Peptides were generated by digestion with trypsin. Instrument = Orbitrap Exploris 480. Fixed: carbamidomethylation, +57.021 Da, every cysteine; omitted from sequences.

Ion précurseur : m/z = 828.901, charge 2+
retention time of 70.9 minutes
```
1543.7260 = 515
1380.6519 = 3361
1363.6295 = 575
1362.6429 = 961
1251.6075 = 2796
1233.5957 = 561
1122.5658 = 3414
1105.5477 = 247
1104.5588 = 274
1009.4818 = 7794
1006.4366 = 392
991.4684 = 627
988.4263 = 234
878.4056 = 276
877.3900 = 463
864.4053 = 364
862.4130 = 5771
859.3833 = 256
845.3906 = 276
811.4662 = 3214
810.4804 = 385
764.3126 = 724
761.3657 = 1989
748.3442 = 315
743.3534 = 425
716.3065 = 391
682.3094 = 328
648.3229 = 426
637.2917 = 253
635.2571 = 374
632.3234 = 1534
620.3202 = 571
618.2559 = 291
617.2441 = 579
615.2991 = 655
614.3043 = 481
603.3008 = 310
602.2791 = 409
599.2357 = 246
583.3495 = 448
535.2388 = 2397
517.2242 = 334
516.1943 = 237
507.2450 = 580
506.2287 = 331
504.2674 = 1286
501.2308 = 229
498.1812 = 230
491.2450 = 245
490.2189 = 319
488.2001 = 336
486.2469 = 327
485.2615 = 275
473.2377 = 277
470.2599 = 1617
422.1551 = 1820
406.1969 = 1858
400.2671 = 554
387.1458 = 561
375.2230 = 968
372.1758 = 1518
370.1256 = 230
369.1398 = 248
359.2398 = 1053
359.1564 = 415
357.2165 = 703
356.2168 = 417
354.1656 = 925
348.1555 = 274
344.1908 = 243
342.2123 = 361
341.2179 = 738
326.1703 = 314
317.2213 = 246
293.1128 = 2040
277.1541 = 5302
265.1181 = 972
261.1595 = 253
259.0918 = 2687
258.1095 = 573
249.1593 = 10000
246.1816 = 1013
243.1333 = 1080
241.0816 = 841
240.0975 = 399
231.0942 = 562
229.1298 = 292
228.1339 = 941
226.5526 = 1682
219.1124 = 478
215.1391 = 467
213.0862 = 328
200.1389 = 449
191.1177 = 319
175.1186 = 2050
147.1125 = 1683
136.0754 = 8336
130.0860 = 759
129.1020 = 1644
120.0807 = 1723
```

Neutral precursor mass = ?
Mass (neutral) 1655.787 Da, computed as (m/z − 1.00728) × 2.

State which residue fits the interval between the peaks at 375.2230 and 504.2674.
Observed 129.0444, residue mass 129.0426, matched to glutamate (E).

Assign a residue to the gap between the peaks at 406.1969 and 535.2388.
The gap comes to 129.0419. The residue that fits is glutamate (E), residue mass 129.0426.

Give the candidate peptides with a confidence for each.
LYEELFTEQEEVK
Match confidence: 99%

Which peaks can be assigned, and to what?
147.1125 (y1), 246.1816 (y2), 375.2230 (y3), 504.2674 (y4), 632.3234 (y5), 761.3657 (y6), 862.4130 (y7), 1009.4818 (y8), 1122.5658 (y9), 1251.6075 (y10), 1380.6519 (y11), 1543.7260 (y12), 277.1541 (b2), 406.1969 (b3), 535.2388 (b4), 648.3229 (b5), 129.1020 (y1-H2O), 130.0860 (y1-NH3), 357.2165 (y3-H2O), 615.2991 (y5-NH3), 743.3534 (y6-H2O), 845.3906 (y7-NH3), 991.4684 (y8-H2O), 1104.5588 (y9-H2O), 1105.5477 (y9-NH3), 1233.5957 (y10-H2O), 1362.6429 (y11-H2O), 1363.6295 (y11-NH3), 682.3094 (y11-NH3^2), 517.2242 (b4-H2O), 249.1593 (a2), 507.2450 (a4), 215.1391 (int. EL-CO), 240.0975 (int. EQ-H2O), 241.0816 (int. EE-H2O), 243.1333 (int. EL), 258.1095 (int. EQ), 259.0918 (int. EE), 261.1595 (int. LF), 265.1181 (int. YE-CO), 293.1128 (int. YE), 354.1656 (int. EEL-H2O), 359.1564 (int. TEQ), 372.1758 (int. EEL), 422.1551 (int. YEE), 488.2001 (int. TEQE), 516.1943 (int. EQEE), 120.0807 (imm F), 136.0754 (imm Y)

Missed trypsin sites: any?
Count: 0.